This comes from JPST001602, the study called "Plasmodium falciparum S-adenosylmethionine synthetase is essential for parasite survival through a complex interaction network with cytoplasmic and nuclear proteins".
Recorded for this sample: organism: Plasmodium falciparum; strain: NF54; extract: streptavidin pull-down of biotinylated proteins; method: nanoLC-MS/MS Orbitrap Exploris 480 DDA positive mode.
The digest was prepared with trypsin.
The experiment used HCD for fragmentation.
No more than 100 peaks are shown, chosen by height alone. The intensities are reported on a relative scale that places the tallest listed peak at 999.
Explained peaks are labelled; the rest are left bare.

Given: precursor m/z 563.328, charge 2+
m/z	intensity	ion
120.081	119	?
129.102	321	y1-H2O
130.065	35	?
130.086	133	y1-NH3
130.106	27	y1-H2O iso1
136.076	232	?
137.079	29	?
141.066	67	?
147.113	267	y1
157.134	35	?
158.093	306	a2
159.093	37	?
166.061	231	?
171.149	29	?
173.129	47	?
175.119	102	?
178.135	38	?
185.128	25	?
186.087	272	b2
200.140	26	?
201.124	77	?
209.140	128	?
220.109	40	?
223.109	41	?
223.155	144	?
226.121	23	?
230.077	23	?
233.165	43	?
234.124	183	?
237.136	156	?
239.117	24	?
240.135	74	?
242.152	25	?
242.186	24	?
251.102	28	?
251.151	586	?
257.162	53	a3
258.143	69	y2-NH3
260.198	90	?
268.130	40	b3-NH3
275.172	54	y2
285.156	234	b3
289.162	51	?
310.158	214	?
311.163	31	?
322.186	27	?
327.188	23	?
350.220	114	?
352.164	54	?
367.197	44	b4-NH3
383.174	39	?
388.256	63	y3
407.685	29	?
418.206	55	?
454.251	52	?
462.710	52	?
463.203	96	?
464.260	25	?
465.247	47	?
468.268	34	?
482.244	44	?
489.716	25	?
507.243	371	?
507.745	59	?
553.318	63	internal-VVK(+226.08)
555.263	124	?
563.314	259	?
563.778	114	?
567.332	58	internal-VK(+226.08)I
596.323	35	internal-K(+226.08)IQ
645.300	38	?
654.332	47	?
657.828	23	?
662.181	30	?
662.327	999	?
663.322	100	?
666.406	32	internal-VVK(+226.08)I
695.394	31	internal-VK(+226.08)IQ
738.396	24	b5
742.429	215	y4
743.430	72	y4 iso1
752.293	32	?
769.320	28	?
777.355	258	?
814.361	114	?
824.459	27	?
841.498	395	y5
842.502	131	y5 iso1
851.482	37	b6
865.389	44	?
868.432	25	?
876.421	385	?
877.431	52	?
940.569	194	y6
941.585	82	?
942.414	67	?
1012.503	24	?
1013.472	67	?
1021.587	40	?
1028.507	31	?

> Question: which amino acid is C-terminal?
K, lysine.

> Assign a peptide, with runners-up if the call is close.
NAVVK(+226.08)IQK 90%